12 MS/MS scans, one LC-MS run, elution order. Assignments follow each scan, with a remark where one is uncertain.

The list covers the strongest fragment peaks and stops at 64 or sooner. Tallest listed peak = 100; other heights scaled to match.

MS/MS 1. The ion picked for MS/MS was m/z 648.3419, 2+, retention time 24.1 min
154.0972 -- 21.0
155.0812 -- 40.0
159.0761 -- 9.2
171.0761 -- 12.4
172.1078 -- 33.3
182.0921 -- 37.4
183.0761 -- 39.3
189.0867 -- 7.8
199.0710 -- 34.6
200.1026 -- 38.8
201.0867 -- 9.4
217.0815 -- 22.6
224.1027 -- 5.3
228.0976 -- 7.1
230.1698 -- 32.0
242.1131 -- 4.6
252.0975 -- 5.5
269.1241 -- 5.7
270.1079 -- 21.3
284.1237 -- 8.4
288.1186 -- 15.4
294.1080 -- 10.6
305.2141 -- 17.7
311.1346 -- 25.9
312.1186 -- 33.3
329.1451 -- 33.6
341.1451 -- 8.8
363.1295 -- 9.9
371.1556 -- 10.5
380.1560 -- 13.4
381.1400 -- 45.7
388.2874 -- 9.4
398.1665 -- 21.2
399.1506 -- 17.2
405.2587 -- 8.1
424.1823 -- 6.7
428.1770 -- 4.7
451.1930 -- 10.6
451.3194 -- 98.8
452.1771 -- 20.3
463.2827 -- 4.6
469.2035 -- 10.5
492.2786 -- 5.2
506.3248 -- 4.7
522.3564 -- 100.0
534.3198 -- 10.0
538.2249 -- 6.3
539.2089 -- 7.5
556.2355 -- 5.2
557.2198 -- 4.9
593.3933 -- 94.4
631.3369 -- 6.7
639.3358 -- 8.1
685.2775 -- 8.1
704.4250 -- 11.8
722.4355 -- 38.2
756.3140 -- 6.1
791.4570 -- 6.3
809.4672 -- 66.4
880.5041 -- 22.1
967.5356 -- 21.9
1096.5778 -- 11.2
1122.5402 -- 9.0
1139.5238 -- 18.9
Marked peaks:
451.3194 y1
522.3564 y2
593.3933 y3
722.4355 y4
809.4672 y5
880.5041 y6
967.5356 y7
1096.5778 y8
200.1026 b2
329.1451 b3
704.4250 y4-H2O
791.4570 y5-H2O
182.0921 b2-H2O
183.0761 b2-NH3
311.1346 b3-H2O
312.1186 b3-NH3
398.1665 b4-H2O
399.1506 b4-NH3
469.2035 b5-H2O
556.2355 b6-H2O
557.2198 b6-NH3
685.2775 b7-H2O
756.3140 b8-H2O
172.1078 a2
639.3358 parent-H2O²⁺
159.0761 int SA
189.0867 int ES-CO
199.0710 int ES-H2O
201.0867 int AE
217.0815 int ES
270.1079 int AES-H2O
288.1186 int AES
305.2141 cleaved tag
Candidate: QAESASEAAK[+304.2071]
Chance of being right: 99%
Also possible: nothing close
Matched intensity: 71%; Bond coverage: 8 of 9

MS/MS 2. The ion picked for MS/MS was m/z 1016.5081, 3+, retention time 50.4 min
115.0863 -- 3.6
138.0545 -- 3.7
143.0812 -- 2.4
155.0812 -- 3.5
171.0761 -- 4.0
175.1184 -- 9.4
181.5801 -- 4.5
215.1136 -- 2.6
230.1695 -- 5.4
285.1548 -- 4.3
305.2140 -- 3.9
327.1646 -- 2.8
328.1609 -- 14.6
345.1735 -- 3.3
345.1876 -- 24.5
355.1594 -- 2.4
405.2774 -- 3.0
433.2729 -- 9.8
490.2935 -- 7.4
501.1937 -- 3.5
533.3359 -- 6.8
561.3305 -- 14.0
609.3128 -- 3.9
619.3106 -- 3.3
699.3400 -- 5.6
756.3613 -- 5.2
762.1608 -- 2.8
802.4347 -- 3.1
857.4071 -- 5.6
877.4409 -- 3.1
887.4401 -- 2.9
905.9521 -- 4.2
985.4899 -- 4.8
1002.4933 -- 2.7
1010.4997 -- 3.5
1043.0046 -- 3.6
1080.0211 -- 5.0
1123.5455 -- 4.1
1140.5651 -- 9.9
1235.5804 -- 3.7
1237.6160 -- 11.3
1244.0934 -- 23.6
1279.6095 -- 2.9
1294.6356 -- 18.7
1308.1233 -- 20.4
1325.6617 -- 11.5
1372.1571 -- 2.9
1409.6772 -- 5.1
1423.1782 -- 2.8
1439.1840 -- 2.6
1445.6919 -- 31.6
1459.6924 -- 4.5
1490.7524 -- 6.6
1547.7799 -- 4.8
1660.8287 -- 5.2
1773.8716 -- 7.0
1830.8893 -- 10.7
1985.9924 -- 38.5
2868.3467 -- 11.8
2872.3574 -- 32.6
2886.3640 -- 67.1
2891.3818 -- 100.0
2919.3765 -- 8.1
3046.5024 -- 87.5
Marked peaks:
175.1184 y1
345.1876 y3
699.3400 y7
756.3613 y8
857.4071 y9
1140.5651 y12
1237.6160 y13
619.3106 y13²⁺
1294.6356 y14
1490.7524 y16
1547.7799 y17
1660.8287 y18
1773.8716 y19
887.4401 y19²⁺
1830.8893 y20
1080.0211 y23²⁺
1123.5455 y24²⁺
1244.0934 y27²⁺
1279.6095 y28²⁺
1308.1233 y29²⁺
433.2729 b1
490.2935 b2
561.3305 b3
802.4347 b6
609.3128 b10²⁺
877.4409 b16²⁺
905.9521 b17²⁺
215.1136 y2-NH3
328.1609 y3-NH3
985.4899 y21-NH3²⁺
1043.0046 y22-NH3²⁺
1235.5804 y27-NH3²⁺
1002.4933 b19-NH3²⁺
405.2774 a1
533.3359 a3
1010.4997 parent-H2O³⁺
327.1646 int TGPA
355.1594 int PAGE
501.1937 int P[+15.9949]GASGD
305.2140 cleaved tag
Candidate: [+304.2071]-QGAP[+15.9949]GASGDRGP[+15.9949]P[+15.9949]GPVGPP[+15.9949]GLTGPAGEP[+15.9949]GR
Chance of being right: 70%
Also possible: nothing close

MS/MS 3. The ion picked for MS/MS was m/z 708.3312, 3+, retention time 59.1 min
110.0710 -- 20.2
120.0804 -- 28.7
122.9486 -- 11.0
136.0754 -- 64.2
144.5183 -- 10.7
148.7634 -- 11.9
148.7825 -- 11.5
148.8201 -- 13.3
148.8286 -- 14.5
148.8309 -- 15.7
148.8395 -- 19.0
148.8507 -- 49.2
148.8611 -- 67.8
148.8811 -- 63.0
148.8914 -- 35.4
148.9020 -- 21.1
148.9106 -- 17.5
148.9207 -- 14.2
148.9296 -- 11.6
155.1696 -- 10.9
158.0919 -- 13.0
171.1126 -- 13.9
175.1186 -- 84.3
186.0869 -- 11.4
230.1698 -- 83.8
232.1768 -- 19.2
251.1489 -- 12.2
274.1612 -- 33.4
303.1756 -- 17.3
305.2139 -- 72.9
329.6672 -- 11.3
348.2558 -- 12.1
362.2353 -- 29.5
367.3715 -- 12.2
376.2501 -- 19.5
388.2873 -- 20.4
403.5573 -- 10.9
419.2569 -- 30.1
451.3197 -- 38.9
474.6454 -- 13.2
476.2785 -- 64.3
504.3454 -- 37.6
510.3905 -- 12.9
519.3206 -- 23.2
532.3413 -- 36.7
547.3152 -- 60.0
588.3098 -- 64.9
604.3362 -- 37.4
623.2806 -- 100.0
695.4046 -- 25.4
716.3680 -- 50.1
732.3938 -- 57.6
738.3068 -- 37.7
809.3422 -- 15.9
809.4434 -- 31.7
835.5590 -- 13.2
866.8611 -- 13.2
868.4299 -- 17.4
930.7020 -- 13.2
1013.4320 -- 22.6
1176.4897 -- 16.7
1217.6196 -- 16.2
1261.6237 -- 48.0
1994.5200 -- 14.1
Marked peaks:
175.1186 y1
623.2806 y5
738.3068 y6
809.3422 y7
1013.4320 y9
1176.4897 y10
362.2353 b1
476.2785 b2
547.3152 b3
604.3362 b4
732.3938 b5
158.0919 y1-NH3
519.3206 a3
120.0804 immonium F
136.0754 immonium Y
305.2139 cleaved tag
Candidate: [+304.2071]-GNAGQTNYGFAN[+0.9840]STMER
Chance of being right: 99%
Also possible: nothing close
Matched intensity: 38%; Bond coverage: 11 of 16

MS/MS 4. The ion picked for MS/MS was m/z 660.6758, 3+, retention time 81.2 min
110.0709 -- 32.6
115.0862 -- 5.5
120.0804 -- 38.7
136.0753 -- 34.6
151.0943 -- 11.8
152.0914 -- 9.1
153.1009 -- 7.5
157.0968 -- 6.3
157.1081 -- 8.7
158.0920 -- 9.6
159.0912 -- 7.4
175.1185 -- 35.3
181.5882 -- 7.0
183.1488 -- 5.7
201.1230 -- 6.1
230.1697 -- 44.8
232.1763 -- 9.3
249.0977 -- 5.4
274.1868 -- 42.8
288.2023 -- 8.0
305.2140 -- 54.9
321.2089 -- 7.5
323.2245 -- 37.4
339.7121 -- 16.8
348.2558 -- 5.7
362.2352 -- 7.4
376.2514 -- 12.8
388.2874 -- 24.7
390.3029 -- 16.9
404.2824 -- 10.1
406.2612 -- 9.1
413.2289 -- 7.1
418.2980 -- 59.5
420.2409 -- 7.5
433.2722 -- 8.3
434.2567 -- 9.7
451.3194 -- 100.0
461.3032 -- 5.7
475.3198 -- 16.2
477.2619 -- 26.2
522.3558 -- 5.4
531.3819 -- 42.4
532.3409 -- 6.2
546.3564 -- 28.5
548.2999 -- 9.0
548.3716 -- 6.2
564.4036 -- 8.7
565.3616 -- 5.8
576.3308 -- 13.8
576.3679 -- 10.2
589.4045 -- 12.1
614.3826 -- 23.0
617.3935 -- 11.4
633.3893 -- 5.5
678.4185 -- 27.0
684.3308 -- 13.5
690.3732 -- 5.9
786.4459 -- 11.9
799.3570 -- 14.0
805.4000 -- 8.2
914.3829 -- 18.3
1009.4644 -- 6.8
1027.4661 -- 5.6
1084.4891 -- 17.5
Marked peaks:
175.1185 y1
274.1868 y2
786.4459 y7
362.2352 b1
477.2619 b2
576.3308 b3
690.3732 b4
805.4000 b5
157.1081 y1-H2O
158.0920 y1-NH3
120.0804 immonium F
305.2140 cleaved tag
Candidate: [+304.2071]-GDVNDNFQGVLQN[+0.9840]VR
Chance of being right: 95%
Also possible: nothing close
Matched intensity: 24%; Bond coverage: 8 of 14

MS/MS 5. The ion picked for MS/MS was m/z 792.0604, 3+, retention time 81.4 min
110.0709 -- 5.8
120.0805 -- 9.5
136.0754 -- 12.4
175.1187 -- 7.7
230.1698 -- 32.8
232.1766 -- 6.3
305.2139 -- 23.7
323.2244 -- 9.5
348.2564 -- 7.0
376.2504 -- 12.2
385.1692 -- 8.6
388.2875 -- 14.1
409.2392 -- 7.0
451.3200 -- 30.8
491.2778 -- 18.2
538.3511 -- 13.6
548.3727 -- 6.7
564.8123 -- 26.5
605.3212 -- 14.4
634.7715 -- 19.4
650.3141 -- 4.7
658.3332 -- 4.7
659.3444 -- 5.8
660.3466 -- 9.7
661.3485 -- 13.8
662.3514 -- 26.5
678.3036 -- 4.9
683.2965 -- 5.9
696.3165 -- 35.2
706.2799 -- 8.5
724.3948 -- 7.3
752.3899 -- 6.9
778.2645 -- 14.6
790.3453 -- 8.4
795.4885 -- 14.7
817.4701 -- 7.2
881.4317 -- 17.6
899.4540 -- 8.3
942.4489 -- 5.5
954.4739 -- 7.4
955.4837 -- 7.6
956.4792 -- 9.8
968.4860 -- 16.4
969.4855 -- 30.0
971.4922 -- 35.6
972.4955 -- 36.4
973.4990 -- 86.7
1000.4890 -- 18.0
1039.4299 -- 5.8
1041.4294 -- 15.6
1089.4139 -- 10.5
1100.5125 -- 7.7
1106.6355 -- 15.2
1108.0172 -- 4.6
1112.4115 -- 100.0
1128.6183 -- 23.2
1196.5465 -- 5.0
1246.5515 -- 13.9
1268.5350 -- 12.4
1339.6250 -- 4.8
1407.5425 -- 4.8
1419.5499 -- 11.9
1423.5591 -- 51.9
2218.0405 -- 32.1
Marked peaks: no ion series assigned
Candidate: unidentified

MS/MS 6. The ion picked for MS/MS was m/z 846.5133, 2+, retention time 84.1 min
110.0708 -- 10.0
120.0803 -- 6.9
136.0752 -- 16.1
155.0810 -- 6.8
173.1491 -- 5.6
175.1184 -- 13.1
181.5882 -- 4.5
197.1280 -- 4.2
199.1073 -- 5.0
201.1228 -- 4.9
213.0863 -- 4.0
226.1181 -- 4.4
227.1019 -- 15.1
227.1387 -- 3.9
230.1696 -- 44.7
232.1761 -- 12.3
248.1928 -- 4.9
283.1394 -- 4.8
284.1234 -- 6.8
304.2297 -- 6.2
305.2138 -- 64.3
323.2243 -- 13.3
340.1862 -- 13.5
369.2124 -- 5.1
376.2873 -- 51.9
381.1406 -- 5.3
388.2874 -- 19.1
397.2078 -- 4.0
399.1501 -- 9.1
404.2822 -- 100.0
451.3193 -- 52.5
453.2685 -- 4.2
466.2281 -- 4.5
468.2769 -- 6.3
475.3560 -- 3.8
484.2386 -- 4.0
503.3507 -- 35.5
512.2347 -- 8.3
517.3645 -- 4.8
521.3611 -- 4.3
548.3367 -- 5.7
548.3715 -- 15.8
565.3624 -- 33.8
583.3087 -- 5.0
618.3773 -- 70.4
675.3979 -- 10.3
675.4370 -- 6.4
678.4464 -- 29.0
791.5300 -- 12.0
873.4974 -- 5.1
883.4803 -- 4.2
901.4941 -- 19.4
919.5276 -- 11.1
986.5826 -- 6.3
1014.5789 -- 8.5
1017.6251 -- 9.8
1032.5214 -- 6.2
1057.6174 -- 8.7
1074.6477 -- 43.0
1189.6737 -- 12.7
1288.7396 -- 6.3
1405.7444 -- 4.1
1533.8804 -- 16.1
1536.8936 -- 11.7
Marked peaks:
451.3193 y1
565.3624 y2
678.4464 y3
791.5300 y4
1017.6251 y6
1074.6477 y7
1189.6737 y8
1288.7396 y9
404.2822 b1
503.3507 b2
618.3773 b3
675.3979 b4
901.4941 b6
1014.5789 b7
548.3367 y2-NH3
1057.6174 y7-NH3
883.4803 b6-H2O
376.2873 a1
475.3560 a2
873.4974 a6
986.5826 a7
155.0810 int GP
199.1073 int PE-CO
227.1019 int PE
284.1234 int GPE
340.1862 int PEI
397.2078 int GPEI
399.1501 int N[+0.9840]GPE
453.2685 int PEIL
305.2138 cleaved tag
Candidate: [+304.2071]-VVN[+0.9840]GPEILNK[+304.2071]
Chance of being right: 99%
Also possible: nothing close
Matched intensity: 69%; Bond coverage: 8 of 9

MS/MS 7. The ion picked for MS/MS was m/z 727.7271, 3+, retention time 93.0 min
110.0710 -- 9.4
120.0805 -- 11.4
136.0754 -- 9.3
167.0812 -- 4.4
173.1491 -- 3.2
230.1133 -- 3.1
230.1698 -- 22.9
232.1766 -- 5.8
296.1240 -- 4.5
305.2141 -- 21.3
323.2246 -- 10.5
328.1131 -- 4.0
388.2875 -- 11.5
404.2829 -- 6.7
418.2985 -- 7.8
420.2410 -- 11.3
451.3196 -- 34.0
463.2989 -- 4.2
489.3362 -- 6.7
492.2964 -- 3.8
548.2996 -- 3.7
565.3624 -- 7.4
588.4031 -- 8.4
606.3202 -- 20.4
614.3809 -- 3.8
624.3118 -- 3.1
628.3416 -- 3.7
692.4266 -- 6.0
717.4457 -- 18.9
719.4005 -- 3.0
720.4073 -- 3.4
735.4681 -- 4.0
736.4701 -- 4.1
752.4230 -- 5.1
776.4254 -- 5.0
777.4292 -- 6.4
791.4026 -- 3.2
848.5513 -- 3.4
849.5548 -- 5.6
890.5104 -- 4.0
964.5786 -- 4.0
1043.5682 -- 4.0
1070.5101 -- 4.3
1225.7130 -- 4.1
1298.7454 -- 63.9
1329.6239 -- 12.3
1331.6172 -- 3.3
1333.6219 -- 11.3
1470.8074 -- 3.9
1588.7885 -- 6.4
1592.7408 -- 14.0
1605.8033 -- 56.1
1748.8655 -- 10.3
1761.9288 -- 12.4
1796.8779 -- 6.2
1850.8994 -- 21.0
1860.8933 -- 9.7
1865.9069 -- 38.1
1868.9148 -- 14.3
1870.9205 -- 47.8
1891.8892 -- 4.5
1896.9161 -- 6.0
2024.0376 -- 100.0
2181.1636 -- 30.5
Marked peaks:
451.3196 y1
692.4266 y4
1043.5682 y7
1470.8074 y12
1761.9288 y15
420.2410 b1
548.2996 b3
2181.1636 parent
136.0754 immonium Y
305.2141 cleaved tag
Candidate: [+304.2071]-DAGYGGLSLSIEGPSK[+304.2071], carrying a sodium ion in place of a proton (+21.982 Da) at an undetermined site
Chance of being right: 30%
Also possible: nothing close

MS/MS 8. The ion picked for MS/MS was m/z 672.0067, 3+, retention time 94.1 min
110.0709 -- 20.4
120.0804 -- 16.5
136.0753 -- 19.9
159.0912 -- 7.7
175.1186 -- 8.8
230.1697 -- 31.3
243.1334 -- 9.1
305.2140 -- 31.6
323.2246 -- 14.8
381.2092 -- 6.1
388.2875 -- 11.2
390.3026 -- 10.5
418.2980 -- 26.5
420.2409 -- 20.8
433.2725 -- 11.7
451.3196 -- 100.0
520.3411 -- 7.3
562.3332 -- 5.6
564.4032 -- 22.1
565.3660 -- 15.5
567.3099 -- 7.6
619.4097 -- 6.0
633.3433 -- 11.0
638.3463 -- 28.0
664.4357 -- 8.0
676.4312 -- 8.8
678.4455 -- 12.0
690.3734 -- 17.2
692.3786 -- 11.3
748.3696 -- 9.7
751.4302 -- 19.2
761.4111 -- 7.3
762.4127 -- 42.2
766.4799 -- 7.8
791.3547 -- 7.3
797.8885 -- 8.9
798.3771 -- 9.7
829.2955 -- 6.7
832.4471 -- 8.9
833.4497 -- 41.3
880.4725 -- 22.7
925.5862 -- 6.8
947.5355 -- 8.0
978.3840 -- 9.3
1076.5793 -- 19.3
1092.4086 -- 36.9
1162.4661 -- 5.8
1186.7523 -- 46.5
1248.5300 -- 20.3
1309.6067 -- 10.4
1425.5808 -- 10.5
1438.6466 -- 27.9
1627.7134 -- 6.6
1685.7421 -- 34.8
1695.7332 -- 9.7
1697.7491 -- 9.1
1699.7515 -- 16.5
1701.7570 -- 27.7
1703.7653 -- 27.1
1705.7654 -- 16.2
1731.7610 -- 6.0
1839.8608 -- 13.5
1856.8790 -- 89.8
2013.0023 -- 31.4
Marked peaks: no ion series assigned
Candidate: none found

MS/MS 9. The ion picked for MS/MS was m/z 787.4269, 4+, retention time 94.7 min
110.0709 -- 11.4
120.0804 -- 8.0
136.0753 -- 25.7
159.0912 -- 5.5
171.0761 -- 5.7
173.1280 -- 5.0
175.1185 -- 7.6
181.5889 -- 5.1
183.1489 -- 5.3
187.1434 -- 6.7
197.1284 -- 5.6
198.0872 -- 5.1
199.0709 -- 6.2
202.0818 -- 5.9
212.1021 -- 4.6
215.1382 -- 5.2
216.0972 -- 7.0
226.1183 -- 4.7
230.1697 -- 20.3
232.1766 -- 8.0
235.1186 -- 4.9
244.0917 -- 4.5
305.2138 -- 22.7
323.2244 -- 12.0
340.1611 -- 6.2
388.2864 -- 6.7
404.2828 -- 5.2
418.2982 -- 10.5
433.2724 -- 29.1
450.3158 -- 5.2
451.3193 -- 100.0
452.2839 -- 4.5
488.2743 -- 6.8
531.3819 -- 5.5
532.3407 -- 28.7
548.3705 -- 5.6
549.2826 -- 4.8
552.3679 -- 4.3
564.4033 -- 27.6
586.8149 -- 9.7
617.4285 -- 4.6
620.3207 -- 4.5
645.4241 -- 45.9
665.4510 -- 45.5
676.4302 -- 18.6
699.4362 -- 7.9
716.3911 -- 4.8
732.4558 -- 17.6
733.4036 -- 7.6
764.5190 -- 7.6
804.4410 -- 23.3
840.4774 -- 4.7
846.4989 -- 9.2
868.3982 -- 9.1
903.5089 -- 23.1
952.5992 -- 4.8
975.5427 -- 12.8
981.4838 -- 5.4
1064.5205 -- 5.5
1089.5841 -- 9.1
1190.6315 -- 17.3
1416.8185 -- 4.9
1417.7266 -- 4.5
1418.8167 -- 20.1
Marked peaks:
451.3193 y1
564.4033 y2
665.4510 y3
764.5190 y4
952.5992 y6
433.2724 b1
532.3407 b2
645.4241 b3
732.4558 b4
846.4989 b5
975.5427 b6
1089.5841 b7
1190.6315 b8
617.4285 a3
187.1434 int TI-CO
197.1284 int TI-H2O
198.0872 int NT-H2O
202.0818 int SN
215.1382 int TI
216.0972 int NT
244.0917 int NE
136.0753 immonium Y
305.2138 cleaved tag
Candidate: [+304.2071]-QVLSNENTQLNSNN[+0.9840]GYLSTVTIK[+304.2071]
Chance of being right: 65%
Also possible: [+304.2071]-QVLSNENTQLNSN[+0.9840]NGYLSTVTIK[+304.2071] (10%); [+304.2071]-QVLSNENTQLN[+0.9840]SNNGYLSTVTIK[+304.2071] (10%)

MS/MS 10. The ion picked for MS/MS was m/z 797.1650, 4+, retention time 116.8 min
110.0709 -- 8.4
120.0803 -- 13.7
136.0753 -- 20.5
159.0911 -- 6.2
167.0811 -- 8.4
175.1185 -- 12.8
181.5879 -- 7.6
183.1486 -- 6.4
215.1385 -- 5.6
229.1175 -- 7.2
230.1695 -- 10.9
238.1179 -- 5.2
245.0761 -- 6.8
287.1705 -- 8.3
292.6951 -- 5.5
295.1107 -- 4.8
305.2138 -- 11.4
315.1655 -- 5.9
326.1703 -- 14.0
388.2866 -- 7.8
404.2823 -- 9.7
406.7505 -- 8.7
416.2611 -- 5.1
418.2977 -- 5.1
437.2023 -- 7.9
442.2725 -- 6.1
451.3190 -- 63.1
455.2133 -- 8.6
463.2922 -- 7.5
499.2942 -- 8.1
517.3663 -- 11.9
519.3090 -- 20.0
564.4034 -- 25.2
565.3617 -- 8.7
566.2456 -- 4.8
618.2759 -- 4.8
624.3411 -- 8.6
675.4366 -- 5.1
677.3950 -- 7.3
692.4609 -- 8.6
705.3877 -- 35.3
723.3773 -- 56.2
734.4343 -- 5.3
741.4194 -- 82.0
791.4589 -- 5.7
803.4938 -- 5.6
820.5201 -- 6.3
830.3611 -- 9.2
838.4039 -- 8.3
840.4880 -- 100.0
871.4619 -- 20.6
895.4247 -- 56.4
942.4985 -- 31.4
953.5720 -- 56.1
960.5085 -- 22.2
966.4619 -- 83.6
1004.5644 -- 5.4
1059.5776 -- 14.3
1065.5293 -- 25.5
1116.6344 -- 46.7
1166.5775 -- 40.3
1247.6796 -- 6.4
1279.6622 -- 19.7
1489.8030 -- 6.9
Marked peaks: no ion series assigned
Candidate: none found

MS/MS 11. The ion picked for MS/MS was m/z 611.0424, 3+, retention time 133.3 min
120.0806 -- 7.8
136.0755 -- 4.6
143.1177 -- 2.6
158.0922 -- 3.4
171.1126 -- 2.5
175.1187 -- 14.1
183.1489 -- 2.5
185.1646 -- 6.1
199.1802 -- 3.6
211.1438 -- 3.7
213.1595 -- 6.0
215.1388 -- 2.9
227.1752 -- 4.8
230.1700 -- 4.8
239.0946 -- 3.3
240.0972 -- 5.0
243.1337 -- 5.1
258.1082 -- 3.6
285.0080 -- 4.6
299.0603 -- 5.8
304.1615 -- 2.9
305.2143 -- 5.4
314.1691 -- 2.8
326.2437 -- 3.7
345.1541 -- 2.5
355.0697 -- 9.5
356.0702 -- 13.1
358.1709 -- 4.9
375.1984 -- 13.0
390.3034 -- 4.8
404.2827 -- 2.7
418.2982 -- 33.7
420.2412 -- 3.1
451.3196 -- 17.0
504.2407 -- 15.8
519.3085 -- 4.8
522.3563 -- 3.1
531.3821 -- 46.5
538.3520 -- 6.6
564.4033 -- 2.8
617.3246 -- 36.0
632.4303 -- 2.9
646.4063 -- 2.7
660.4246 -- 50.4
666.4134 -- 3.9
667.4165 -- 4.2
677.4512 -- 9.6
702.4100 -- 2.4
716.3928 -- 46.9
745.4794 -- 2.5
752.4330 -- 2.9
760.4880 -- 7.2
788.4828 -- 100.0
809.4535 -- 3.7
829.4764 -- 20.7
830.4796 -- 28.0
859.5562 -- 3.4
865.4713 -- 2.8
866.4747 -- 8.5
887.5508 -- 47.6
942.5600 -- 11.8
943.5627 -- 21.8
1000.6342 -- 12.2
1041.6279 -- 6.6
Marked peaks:
175.1187 y1
304.1615 y2
375.1984 y3
504.2407 y4
617.3246 y5
716.3928 y6
829.4764 y7
942.5600 y8
1041.6279 y9
418.2982 b1
531.3821 b2
660.4246 b3
788.4828 b4
887.5508 b5
1000.6342 b6
158.0922 y1-NH3
358.1709 y3-NH3
390.3034 a1
632.4303 a3
760.4880 a4
859.5562 a5
185.1646 int VL-CO
199.1802 int LL-CO
213.1595 int VL
215.1388 int LE-CO
227.1752 int LL
240.0972 int EQ-H2O
243.1337 int LE
258.1082 int EQ
314.1691 int LEA
326.2437 int VLL
305.2143 cleaved tag
830.4796 y7+i
943.5627 y8+i
Candidate: [+304.2071]-LLEQVLLVLEAER with an M+2 precursor
Chance of being right: 99%
Also possible: nothing close
Matched intensity: 79%; Bond coverage: 12 of 12

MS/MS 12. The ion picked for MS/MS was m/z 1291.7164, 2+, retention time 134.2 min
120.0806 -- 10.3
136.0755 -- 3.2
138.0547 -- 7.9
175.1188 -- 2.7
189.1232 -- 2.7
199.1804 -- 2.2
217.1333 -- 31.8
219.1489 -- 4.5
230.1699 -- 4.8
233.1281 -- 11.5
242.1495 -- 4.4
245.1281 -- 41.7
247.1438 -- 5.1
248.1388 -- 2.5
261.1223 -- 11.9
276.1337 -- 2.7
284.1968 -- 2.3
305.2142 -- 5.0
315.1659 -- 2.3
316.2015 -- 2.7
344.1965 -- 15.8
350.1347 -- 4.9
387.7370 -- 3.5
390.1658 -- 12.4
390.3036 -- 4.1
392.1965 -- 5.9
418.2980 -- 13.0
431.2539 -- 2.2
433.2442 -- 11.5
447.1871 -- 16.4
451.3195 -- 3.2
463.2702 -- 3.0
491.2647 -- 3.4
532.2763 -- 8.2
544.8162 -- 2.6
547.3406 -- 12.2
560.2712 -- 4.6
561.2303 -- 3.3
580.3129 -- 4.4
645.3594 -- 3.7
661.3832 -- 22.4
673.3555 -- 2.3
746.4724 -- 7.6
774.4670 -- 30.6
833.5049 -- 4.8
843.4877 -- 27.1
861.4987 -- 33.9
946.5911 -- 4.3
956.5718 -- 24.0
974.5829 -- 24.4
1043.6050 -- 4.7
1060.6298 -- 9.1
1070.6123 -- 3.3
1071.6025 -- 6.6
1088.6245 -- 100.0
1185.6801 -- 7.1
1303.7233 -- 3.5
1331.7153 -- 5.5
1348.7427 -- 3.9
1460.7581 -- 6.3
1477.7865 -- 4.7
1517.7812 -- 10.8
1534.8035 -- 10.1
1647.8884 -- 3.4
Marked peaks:
189.1232 y2
433.2442 y4
580.3129 y5
418.2980 b1
547.3406 b2
661.3832 b3
774.4670 b4
861.4987 b5
974.5829 b6
1088.6245 b7
1185.6801 b8
1348.7427 b9
1477.7865 b10
1534.8035 b11
1647.8884 b12
843.4877 b5-H2O
956.5718 b6-H2O
1070.6123 b7-H2O
1071.6025 b7-NH3
1331.7153 b9-NH3
1460.7581 b10-NH3
1517.7812 b11-NH3
390.3036 a1
746.4724 a4
833.5049 a5
946.5911 a6
1060.6298 a7
217.1333 int FP-CO
219.1489 int FV-CO
233.1281 int PY-CO
242.1495 int LQ
245.1281 int FP
247.1438 int FV
248.1388 int QF-CO
261.1223 int PY
276.1337 int QF
284.1968 int GLL
315.1659 int NLS
344.1965 int PFV
350.1347 int YEG
390.1658 int PYE
392.1965 int FPF
447.1871 int PYEG
491.2647 int FPFV
560.2712 int PYEGL
673.3555 int PYEGLL
120.0806 immonium F
136.0755 immonium Y
305.2142 cleaved tag
Candidate: [+304.2071]-LENLSLNPYEGLLLQFPFVA with an M+1 precursor
Chance of being right: 99%
Also possible: nothing close
Matched intensity: 91%; Bond coverage: 15 of 19

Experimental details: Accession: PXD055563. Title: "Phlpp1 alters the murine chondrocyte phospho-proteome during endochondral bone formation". The sample is from Mus musculus. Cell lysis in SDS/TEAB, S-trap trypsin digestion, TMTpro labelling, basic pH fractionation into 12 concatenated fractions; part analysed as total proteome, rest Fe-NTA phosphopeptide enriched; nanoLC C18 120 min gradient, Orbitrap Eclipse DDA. Conditions of this sample: material: chondrocytes; extract: total protein (unenriched); fraction: 05. Proteins were proteolysed with trypsin.